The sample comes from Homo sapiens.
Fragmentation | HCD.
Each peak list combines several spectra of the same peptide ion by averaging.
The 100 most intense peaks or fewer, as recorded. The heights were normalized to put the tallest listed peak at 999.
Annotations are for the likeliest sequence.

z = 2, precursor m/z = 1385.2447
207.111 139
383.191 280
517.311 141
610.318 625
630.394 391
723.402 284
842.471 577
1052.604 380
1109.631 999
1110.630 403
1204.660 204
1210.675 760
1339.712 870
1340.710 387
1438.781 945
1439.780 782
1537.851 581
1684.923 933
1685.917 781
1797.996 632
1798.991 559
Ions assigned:
* 517.311 = y5
* 630.394 = y6
* 842.471 = y8
* 1052.604 = y10
* 1109.631 = y11
* 1210.675 = y12
* 1339.712 = y13
* 1438.781 = y14
* 1537.851 = y15
* 1684.923 = y16
* 1797.996 = y17
* 207.111 = a2
* 383.191 = int PGLD
* 610.318 = int PGLDNI
* 1110.630 = y11 13C
* 1340.710 = y13 13C
* 1439.780 = y14 13C
* 1685.917 = y16 13C
* 1798.991 = y17 13C
Sequence: SFQPGLDNIIFVVETGPLPDLALGTR
Match confidence: fairly confident
PTMs: none
Elemental formula: C127H201N31O38
Calculated mass: 2768.4749 Da
Share of listed intensity explained: 96%
Cleavages seen: 11 of 25
From protein: Protein-glutamine gamma-glutamyltransferase 5 (TGM5, O43548)